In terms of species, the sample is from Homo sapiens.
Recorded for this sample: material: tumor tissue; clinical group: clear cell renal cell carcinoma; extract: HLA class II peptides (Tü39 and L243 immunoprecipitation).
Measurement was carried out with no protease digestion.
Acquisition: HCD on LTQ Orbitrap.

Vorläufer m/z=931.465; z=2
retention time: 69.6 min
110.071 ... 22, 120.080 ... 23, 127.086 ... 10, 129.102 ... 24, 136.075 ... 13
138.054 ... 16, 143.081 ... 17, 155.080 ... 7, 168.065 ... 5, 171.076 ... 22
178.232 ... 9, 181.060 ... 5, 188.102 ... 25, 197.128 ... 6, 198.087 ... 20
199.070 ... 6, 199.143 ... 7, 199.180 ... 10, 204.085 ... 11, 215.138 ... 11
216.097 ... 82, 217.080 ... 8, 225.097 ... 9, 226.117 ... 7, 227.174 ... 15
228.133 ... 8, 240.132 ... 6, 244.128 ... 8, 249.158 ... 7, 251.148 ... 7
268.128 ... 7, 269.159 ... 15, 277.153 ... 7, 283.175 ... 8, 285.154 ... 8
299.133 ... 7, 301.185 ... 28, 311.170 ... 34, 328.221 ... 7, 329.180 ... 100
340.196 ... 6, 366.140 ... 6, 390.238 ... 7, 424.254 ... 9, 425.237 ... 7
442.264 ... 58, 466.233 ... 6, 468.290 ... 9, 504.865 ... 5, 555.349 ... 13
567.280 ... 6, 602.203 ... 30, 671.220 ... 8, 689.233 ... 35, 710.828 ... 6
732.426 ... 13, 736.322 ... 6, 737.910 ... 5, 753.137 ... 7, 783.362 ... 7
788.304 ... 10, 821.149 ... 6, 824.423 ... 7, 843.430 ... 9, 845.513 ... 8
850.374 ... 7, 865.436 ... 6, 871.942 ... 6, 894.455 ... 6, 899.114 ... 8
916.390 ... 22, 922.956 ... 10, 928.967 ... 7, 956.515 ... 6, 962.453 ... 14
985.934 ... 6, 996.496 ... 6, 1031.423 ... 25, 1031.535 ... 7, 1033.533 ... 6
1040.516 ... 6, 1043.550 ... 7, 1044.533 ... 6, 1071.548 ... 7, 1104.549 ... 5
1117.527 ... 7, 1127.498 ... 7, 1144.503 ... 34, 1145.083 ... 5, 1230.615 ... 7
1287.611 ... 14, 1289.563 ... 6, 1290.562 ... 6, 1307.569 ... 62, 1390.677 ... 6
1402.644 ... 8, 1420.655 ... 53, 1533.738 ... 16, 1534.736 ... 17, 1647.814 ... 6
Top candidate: NTLIIYLDKVSHSEDD (confidence 0.99)
Modifications: none; Formula: C81H128N20O30; Theoretical neutral mass: 1860.9105 Da; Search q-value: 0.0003; Source protein: Complement C3 (C3, P01024); Protein's organism: Homo sapiens; Observed mass: 1860.915 Da; Order not fixed by the main ion series: N1-T2, H12-D16
Fragment annotation:
imm. H	110.07
imm. Y	136.08
a2	188.10
internal TL-H2O	197.13
b2-H2O	198.09
b2-NH3	199.07
internal LI-CO	199.18
internal TL	215.14
b2	216.10
internal SE	217.08
internal SH	225.10
internal LI	227.17
internal DK	244.13
internal IY-CO	249.16
internal IY	277.15
a3	301.19
b3-H2O	311.17
internal TLI	328.22
b3	329.18
internal IIY	390.24
b4-H2O	424.25
b4-NH3	425.24
b4	442.26
b5	555.35
y5	602.20
y6-H2O	671.22
y6	689.23
y12 2+	710.83
y7	788.30
y15-H2O 2+	865.44
y8	916.39
precursor-NH3 2+	922.96
y9	1031.42
y10	1144.50
y11-H2O	1289.56
y11-H2O isotope	1290.56
y11	1307.57
y12-H2O	1402.64
y12	1420.66
y13	1533.74
y13 isotope	1534.74